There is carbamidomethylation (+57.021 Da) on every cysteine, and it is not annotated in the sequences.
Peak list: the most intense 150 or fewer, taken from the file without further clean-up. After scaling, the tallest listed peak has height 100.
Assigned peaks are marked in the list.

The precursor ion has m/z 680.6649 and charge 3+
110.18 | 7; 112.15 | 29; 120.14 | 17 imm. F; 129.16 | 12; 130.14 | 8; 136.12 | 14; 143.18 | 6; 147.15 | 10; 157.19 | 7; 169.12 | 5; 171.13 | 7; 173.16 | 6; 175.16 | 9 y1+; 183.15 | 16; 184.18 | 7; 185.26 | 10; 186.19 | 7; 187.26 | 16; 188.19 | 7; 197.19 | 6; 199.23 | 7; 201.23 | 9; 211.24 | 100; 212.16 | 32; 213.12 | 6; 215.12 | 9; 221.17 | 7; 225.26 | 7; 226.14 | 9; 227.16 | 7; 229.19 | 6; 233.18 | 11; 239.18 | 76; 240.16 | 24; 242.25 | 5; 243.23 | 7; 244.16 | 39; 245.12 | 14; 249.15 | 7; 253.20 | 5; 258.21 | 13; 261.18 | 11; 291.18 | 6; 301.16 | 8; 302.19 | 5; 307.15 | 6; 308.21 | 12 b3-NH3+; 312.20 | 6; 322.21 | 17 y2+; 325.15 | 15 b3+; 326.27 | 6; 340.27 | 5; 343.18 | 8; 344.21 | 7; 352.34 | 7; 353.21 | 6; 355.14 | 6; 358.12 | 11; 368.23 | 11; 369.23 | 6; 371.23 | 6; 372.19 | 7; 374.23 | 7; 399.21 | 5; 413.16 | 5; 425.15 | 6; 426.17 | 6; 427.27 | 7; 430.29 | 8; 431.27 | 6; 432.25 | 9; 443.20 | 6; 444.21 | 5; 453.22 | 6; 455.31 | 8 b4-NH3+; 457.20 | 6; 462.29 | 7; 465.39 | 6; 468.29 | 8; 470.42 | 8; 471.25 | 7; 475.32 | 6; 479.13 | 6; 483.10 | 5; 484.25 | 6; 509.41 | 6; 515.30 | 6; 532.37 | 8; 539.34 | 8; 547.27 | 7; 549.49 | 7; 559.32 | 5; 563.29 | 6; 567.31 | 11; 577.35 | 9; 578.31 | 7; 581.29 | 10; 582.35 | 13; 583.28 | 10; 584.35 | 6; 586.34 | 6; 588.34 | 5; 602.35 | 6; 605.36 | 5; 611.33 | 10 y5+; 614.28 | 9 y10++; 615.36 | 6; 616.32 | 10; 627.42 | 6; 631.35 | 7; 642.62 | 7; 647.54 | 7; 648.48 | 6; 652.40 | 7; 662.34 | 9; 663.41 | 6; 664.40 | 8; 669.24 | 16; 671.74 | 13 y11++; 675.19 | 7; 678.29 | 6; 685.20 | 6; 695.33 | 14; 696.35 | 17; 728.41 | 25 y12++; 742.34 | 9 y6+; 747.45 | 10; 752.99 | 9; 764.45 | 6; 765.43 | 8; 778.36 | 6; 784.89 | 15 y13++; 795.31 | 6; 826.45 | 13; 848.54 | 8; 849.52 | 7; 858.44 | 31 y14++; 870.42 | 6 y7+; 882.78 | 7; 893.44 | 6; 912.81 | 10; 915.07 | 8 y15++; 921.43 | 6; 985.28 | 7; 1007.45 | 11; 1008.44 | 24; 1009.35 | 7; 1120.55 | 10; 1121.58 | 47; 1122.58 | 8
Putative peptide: NPLFLLDEIDKMSSDM[+15.9949]R
ID confidence: 95%
Modified residues: oxidation on M16
Error: +1.2 ppm
Matched intensity: 13%
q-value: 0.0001
Observed mass: 2038.973 Da

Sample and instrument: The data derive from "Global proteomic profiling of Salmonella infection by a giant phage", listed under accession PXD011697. Sample from Salmonella phage SPN3US. Sample conditions: material: cells; medium: M9CA medium with glucose. Proteins were subjected to digestion with trypsin. Instrument | Orbitrap Fusion Lumos. Expect fragment mass errors of up to 0.5 m/z.